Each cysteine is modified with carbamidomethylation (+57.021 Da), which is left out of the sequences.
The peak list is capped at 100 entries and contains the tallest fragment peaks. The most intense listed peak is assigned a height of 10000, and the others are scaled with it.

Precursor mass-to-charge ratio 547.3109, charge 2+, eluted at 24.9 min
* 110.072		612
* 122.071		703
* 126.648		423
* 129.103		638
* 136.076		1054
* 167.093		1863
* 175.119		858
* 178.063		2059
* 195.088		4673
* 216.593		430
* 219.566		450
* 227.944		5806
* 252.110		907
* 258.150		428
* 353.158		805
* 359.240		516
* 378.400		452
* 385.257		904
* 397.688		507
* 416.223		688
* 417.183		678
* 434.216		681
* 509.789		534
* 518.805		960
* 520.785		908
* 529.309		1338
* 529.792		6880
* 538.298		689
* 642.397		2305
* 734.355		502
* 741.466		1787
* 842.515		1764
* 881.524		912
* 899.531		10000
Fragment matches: 175.119 [y1] | 416.223 [y4] | 529.309 [y5] | 642.397 [y6] | 741.466 [y7] | 842.515 [y8] | 899.531 [y9] | 518.805 [y10^2] | 195.088 [b2] | 252.110 [b3] | 353.158 [b4] | 881.524 [y9-H2O] | 509.789 [y10-H2O^2] | 434.216 [b5-H2O] | 167.093 [a2] | 538.298 [precursor-H2O^2] | 110.072 [H immonium]
Match: GHGTVLLSGPR (99%)
Chemical formula: C47H80N16O14; Precursor error: +3.0 ppm; Backbone bonds with an ion: 8 of 10; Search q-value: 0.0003; From protein: 60S ribosomal protein L18 (Rpl18, G5B890); Position in protein: 133-143; Precursor neutral mass: 1092.607 Da

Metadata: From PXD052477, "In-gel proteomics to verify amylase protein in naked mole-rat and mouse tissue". The study's record names Mus musculus and Heterocephalus glaber. The sample: extract: in-gel tryptic digest. The digesting enzyme was trypsin. Instrument = Orbitrap Exploris 480; fragmentation = HCD.